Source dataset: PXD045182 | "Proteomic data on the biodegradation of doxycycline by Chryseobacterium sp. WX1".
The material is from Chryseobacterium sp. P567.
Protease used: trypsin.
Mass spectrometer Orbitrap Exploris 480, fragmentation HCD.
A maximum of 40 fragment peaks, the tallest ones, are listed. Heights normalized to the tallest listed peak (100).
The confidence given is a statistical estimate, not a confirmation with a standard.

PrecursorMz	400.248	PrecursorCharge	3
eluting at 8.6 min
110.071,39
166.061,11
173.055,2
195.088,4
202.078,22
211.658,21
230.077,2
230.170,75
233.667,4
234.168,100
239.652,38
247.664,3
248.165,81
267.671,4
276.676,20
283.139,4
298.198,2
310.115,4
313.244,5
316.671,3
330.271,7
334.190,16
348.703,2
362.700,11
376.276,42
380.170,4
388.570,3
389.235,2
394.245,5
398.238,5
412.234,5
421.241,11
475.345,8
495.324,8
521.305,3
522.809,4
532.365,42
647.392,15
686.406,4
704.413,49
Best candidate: K[TMT6plex]HGDGVK[TMT6plex] [0.55]; alternatively [TMT6plex]-KHGDGVK[TMT6plex] [0.35]
Same sequence; the site is what is uncertain.
Neutral mass: 1197.722 Da
Annotation under the best match: {"248.165": "b2(2+)", "230.170": "whole tag", "704.413": "y5", "376.276": "y1", "532.365": "y3", "110.071": "imm(H)", "239.652": "b2-NH3(2+)", "276.676": "b3(2+)", "334.190": "b4(2+)", "647.392": "y4", "421.241": "y6(2+)", "362.700": "b5(2+)", "475.345": "y2", "495.324": "b2", "330.271": "a1", "394.245": "p-H2O(3+)", "412.234": "b6(2+)", "686.406": "y5-H2O", "310.115": "int. HGD", "195.088": "int. HG", "267.671": "b3-H2O(2+)", "173.055": "int. GD", "230.077": "int. GDG"}